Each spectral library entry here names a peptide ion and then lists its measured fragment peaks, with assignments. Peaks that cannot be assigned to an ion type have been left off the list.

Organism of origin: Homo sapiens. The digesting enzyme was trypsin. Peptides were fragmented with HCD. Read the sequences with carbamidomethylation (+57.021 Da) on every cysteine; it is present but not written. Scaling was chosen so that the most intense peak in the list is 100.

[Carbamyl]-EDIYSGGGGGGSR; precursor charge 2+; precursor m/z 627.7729
1. 102.055	14 (immonium E)
2. 136.076	20 (immonium Y)
3. 145.061	8 (a1)
4. 173.056	36 (b1)
5. 175.119	21 (y1)
6. 288.083	54 (b2)
7. 373.172	31 (a3)
8. 401.167	34 (b3)
9. 433.215	4 (y5)
10. 490.234	7 (y6)
11. 547.257	14 (y7)
12. 604.280	44 (y8)
13. 674.288	4 (y9-NH3)
14. 691.311	81 (y9)
15. 836.361	7 (y10-H2O)
16. 854.375	100 (y10)
17. 967.456	4 (y11)
18. 1082.482	10 (y12)
Probability: 99%

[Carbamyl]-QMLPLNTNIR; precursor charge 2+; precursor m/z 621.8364
1. 101.071	6 (immonium Q)
2. 104.053	2 (immonium M)
3. 144.077	10 (a1)
4. 172.072	74 (b1)
5. 175.119	9 (y1)
6. 183.149	4 (int. LP-CO)
7. 211.144	3 (int. LP)
8. 275.118	5 (a2)
9. 286.086	6 (b2-NH3)
10. 288.203	2 (y2)
11. 303.112	39 (b2)
12. 325.188	2 (int. PLN)
13. 414.241	9 (y7++)
14. 416.196	2 (b3)
15. 503.295	2 (y4)
16. 613.320	13 (prec-NH3++)
17. 617.337	6 (y5)
18. 730.423	5 (y6)
19. 810.448	5 (y7-NH3)
20. 827.474	100 (y7)
21. 940.559	8 (y8)
22. 1071.598	11 (y9)
Probability: 99%

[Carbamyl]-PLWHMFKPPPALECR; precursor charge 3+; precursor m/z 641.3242
1. 120.081	14 (immonium F)
2. 141.066	27 (b1)
3. 159.092	24 (immonium W)
4. 175.119	20 (y1)
5. 195.113	7 (int. PP)
6. 226.154	11 (a2)
7. 254.150	27 (b2)
8. 269.106	24 (int. HM)
9. 276.171	8 (int. FK)
10. 296.150	7 (int. WH-CO)
11. 324.146	20 (int. WH)
12. 335.149	17 (y2)
13. 373.187	18 (y6++)
14. 416.174	12 (int. HMF)
15. 421.713	63 (y7++)
16. 455.186	15 (int. WHM)
17. 470.239	29 (y8++)
18. 534.282	13 (y9++)
19. 544.270	14 (int. HMFK)
20. 577.283	19 (b4)
21. 602.257	7 (int. WHMF)
22. 648.313	20 (y5)
23. 708.332	8 (b5)
24. 741.872	6 (y12++)
25. 745.366	100 (y6)
26. 842.418	69 (y7)
27. 939.471	90 (y8)
28. 1067.569	9 (y9)
29. 1214.627	13 (y10)
30. 1345.683	6 (b11)
Probability: 99%